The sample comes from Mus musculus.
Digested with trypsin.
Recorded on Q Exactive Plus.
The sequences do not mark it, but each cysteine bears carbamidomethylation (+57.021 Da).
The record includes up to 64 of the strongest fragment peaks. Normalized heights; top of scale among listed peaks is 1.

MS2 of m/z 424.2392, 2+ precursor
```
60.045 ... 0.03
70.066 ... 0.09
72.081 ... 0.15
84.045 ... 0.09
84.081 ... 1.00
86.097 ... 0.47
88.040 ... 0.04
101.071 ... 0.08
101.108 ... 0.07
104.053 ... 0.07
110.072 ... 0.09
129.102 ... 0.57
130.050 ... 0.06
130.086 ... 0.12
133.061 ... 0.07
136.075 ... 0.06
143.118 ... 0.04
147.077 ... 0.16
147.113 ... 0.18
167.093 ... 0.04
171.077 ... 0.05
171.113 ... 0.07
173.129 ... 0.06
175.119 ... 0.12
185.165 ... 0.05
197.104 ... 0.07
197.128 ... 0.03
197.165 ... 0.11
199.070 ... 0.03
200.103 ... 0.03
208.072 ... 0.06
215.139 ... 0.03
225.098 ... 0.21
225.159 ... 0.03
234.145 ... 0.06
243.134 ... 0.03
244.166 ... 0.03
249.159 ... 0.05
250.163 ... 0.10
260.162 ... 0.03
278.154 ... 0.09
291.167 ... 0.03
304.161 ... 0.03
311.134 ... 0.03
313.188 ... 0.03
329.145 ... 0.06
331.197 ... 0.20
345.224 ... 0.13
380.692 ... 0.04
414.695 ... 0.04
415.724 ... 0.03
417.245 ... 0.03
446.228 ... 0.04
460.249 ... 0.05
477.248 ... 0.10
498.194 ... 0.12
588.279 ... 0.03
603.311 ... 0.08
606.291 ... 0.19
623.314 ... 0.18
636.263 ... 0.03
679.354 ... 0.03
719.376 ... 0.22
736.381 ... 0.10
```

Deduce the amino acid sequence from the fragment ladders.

Precursor m/z 424.2392, charge 2+, neutral mass 846.464 Da.

Take water plus a proton (19.018) as the start and read the y series from the C-terminus:
y1 147.113: +128.095 = K
y2 278.154: +131.041 = M
y4 477.248: +199.094 = a gap that may be A + Q (this step gives no order)
y5 606.291: +129.043 = possibly E
y6 719.376: +113.085 = L/I
From the last y ion to the whole peptide (MH+): 128.10 = K

Together the steps give KL[129.043][199.094]MK, with each open stretch written as its mass. Leu and Ile weigh the same, so both are written L.

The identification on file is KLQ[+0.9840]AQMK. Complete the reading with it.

Q[+0.9840] accounts for the 129.043 gap (calc. 129.043).
AQ accounts for the 199.094 gap (calc. 199.096).
Peptide mass: 846.463 Da (calculated).

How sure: confident
Ion assignments: imm(Q-NH3) (84.05) | imm(K-NH3) (84.08) | imm(L/I) (86.10) | imm(Q) (101.07) | a1 (101.11) | imm(M) (104.05) | y1-H2O (129.10) | y1-NH3 (130.09) | y1 (147.11) | b2-NH3 (225.16) | y2 (278.15) | int(Q[+0.9840]AQ) (329.15) | parent-NH3++ (415.72) | y4 (477.25) | y5 (606.29) | y6 (719.38)